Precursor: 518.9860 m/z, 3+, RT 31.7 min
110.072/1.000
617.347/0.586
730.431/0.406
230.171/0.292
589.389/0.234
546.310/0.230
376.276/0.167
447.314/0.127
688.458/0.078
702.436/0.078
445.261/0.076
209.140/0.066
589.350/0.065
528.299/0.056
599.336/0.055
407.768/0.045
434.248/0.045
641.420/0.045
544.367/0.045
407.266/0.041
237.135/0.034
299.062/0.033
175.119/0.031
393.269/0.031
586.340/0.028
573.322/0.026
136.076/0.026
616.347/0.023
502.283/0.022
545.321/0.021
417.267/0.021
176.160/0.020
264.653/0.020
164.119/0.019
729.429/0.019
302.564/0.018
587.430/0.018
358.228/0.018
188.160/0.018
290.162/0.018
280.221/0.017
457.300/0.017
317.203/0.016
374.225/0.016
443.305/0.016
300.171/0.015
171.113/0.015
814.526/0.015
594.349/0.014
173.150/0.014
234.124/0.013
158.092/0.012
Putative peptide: [+229.1629]-SGATALHVAAAK[+229.1629]
ID confidence: 0.99
Formula: C63[13C]8H121N17[15N]2O19 | Error: +4.3 ppm | Bond coverage: 10 of 11 | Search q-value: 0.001 | Protein match: Protein phosphatase 1 regulatory subunit 12B (Ppp1r12b, Q8BG95) | Location: 216-227 | Neutral mass: 1553.936 Da | Order not shown by the fragments: none
Peaks accounted for:
110.072	imm H
617.347	b5
730.431	b6
230.171	intact tag
589.389	y4
546.310	b4
376.276	y1
447.314	y2
688.458	y5
702.436	a6
445.261	b3
209.140	HV-CO internal
589.350	a5
528.299	b4-H2O
599.336	b5-H2O
434.248	b7²⁺
237.135	HV internal
417.267	a3
317.203	b1
374.225	b2
171.113	VA internal

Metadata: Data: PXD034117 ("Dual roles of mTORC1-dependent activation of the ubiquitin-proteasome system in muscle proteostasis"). Source organism: Mus musculus. Recorded for this sample: material: skeletal muscle. Digested with trypsin. Note that the instrument was Q Exactive HF.